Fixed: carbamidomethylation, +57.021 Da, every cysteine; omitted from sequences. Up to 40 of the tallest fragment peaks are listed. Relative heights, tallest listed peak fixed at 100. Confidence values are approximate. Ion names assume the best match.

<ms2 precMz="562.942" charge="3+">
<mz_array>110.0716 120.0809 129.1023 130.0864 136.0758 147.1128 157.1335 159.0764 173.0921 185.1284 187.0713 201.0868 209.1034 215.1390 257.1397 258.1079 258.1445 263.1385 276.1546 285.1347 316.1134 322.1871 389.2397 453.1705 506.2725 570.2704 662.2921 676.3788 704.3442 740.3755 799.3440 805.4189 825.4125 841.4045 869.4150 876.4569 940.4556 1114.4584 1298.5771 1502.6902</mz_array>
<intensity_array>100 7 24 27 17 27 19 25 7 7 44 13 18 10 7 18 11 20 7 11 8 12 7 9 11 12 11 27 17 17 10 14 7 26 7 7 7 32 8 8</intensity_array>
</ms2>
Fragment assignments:
ion	m/z
y1 +K	147.1128
y2 +E	276.1546
y3 +L	389.2397
y6 +AED	704.3442
y7 +H	841.4045
y12	1502.6902
b2 +LA	185.1284
b3 +H	322.1871
b11	1298.5771
y1-H2O	129.1023
y1-NH3	130.0864
y2-H2O	258.1445
a2	157.1335
int AE-CO	173.0921
int AE	201.0868
int AH	209.1034
int HF-CO	257.1397
int YV	263.1385
int HF	285.1347
int AED	316.1134
int HAED	453.1705
imm(H)	110.0716
imm(F)	120.0809
imm(Y)	136.0758
Rank 1: LAHFDYVHAEDLEK
Estimated confidence: 0.99
Other contenders: none close
Mods: none; Chemical formula: C77H111N19O24; Calculated mass: 1685.8049 Da; Measured neutral mass: 1685.804 Da; Residues whose order the peaks leave open: L1-A2, F4-V7, A9-D11

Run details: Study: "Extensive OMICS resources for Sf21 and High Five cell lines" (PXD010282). Organisms in this study: Spodoptera frugiperda and Trichoplusia ni. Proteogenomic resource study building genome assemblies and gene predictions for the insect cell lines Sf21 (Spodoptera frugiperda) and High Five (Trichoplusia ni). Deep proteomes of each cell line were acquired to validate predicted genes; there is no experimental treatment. The sample: strain: Sf21; material: cells; extract: tryptic peptides, high pH reversed-phase prefractionated; method: MaxQuant Andromeda peak list, HCD FTMS. The peptides come from proteins digested with trypsin. Processing: isotope clusters collapsed and converted to charge 1; other peaks left as measured.